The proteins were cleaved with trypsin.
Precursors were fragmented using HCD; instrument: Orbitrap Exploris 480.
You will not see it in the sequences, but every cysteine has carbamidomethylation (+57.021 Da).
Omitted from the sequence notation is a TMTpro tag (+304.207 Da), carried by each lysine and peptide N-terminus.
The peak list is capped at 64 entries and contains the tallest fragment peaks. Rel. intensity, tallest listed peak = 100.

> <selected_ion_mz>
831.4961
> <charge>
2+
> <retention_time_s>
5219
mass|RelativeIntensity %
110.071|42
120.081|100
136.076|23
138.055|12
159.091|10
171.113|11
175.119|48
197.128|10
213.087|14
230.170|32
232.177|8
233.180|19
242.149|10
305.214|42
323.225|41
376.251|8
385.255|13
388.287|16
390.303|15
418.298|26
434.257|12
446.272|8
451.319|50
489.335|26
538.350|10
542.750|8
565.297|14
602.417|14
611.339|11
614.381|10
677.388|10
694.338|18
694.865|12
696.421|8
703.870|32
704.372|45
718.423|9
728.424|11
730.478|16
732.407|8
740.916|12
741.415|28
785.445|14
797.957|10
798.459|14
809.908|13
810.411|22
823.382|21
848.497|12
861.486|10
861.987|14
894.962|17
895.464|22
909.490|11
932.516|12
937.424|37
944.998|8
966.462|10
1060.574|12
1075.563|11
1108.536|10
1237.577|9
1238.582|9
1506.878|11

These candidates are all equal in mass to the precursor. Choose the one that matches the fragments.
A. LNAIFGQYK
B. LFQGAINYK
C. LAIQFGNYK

Final answer: C, LAIQFGNYK. The matched b and y ions number 3 for A, 4 for B and 10 for C.

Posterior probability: 99%
Matched peaks:
451.319  y1
614.381  y2
728.424  y3
785.445  y4
932.516  y5
1060.574  y6
418.298  b1
489.335  b2
602.417  b3
730.478  b4
390.303  a1
120.081  F immonium
136.076  Y immonium
305.214  tag ion